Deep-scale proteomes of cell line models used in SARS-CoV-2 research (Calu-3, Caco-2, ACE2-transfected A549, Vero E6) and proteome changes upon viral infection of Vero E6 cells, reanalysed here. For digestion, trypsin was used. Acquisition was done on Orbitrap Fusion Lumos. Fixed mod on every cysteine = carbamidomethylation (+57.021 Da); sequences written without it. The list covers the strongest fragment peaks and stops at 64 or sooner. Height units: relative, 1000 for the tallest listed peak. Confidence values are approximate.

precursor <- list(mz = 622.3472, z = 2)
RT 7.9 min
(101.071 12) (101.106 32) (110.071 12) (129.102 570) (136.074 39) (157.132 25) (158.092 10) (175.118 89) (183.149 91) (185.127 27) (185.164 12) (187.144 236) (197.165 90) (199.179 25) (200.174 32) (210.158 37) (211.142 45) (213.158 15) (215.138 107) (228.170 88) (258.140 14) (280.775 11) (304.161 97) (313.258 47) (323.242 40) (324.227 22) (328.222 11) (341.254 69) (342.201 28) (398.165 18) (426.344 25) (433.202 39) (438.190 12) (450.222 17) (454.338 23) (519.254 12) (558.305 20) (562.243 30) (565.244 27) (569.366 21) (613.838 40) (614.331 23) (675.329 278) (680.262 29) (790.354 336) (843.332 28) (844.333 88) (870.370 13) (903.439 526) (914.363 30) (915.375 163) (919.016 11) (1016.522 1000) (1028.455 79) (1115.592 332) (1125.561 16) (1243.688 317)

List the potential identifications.
KVILDLEEER (very strong, 99%)

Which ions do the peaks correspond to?
175.118 [y(1)] | 304.161 [y(2)] | 433.202 [y(3)] | 562.243 [y(4)] | 675.329 [y(5)] | 790.354 [y(6)] | 903.439 [y(7)] | 1016.522 [y(8)] | 1115.592 [y(9)] | 558.305 [y(9)++] | 228.170 [b(2)] | 341.254 [b(3)] | 454.338 [b(4)] | 569.366 [b(5)] | 158.092 [y(1)-NH3] | 210.158 [b(2)-H2O] | 211.142 [b(2)-NH3] | 323.242 [b(3)-H2O] | 324.227 [b(3)-NH3] | 101.106 [a(1)] | 200.174 [a(2)] | 313.258 [a(3)] | 426.344 [a(4)] | 613.838 [precursor-NH3++] | 1243.688 [precursor] | 185.164 [int. VI-CO] | 213.158 [int. VI] | 342.201 [int. ILD]

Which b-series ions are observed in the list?
b2, b3, b4 and b5.

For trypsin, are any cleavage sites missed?
1 altogether: after K1.